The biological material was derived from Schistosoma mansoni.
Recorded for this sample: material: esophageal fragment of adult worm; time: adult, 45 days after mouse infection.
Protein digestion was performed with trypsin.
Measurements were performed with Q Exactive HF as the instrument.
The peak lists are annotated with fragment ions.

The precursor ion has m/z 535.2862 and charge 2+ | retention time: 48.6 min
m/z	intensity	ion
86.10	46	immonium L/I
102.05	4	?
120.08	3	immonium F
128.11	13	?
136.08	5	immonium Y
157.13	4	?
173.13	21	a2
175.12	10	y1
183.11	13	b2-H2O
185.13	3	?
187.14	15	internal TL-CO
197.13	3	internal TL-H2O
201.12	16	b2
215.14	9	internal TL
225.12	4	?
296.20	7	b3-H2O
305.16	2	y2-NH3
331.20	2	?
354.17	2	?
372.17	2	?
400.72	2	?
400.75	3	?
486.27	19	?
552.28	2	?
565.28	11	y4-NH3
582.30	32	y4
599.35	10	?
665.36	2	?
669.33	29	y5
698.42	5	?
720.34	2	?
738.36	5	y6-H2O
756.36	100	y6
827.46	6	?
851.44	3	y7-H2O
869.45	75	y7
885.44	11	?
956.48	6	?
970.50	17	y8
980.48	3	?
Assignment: VTLSSPYFR
Confidence: near certain, 99%
Alternative assignments: -
Mods: none; Chemical formula: C50H76N12O14; Calculated monoisotopic mass: 1068.5604 Da; Mass error: -2.4 ppm; Precursor neutral mass: 1068.558 Da
Apparently also in the isolation window: LAGYIDYVR (2+, m/z 535.29): b2 at 185.13, y4 at 552.28, y5 at 665.36, y7 at 885.44, y8 at 956.48